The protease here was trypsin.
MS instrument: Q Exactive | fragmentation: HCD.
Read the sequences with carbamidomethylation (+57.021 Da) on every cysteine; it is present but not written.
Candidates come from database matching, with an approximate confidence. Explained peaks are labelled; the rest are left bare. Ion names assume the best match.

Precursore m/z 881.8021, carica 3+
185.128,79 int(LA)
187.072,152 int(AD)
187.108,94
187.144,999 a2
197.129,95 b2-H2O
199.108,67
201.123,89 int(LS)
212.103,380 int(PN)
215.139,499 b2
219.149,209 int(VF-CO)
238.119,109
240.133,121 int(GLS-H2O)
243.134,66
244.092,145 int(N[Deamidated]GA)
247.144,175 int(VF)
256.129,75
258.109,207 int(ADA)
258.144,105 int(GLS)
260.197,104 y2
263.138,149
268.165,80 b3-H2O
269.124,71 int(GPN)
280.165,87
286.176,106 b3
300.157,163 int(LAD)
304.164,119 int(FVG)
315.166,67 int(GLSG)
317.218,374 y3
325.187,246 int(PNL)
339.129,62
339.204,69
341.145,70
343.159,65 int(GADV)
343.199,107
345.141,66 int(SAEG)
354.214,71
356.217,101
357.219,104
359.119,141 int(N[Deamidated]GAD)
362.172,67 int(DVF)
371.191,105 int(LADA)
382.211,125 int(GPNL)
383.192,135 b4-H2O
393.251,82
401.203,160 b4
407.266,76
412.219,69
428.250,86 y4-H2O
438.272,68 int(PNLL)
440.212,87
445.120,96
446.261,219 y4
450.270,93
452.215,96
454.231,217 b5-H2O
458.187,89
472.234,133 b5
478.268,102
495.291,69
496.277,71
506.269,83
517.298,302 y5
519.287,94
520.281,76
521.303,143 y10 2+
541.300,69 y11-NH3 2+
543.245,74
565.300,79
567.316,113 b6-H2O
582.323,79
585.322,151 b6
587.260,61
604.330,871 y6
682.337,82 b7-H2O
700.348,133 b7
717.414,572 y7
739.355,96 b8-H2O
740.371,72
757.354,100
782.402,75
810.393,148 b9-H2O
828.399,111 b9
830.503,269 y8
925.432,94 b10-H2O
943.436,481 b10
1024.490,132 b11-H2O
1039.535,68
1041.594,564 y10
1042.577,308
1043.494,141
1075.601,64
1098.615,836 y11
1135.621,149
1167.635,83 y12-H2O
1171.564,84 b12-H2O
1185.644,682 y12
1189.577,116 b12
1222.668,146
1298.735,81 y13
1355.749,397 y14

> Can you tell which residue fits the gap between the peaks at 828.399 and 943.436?
A difference of 115.037 is observed; it matches aspartate (D), residue mass 115.027.

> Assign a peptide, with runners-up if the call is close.
TLADALN[Deamidated]GADVFVGLSGPNLLSAEGLK (very high)